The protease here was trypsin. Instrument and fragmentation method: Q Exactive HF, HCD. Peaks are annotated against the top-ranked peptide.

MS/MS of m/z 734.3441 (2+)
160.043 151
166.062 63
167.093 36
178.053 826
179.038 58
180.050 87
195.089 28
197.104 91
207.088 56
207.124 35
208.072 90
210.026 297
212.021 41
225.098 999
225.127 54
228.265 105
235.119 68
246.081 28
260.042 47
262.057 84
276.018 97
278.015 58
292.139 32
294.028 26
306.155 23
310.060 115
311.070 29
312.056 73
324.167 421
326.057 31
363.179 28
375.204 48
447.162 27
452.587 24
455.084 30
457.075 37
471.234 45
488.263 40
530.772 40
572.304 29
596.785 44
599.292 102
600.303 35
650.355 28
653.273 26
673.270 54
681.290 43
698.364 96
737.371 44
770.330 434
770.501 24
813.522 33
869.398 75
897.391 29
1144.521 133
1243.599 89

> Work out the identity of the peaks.
673.27 (y7) | 770.33 (y8) | 869.40 (y9) | 1144.52 (y11) | 1243.60 (y12) | 225.10 (b2) | 324.17 (b3) | 471.23 (b4) | 599.29 (b5) | 698.36 (b6) | 530.77 (b10++) | 207.09 (b2-H2O) | 306.16 (b3-H2O) | 197.10 (a2) | 167.09 (internal-HG-CO) | 195.09 (internal-HG) | 207.12 (internal-PH-CO) | 235.12 (internal-PH) | 292.14 (internal-PHG) | 363.18 (internal-PHGA) | 375.20 (internal-VFQ)

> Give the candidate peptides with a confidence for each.
1) SHVFQVPHGAC(+57.02)SAA - 99%

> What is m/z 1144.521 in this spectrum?
At m/z 1144.521 the ion is y11, which denotes the last 11 residues (FQVPHGACSAA), charge 1+.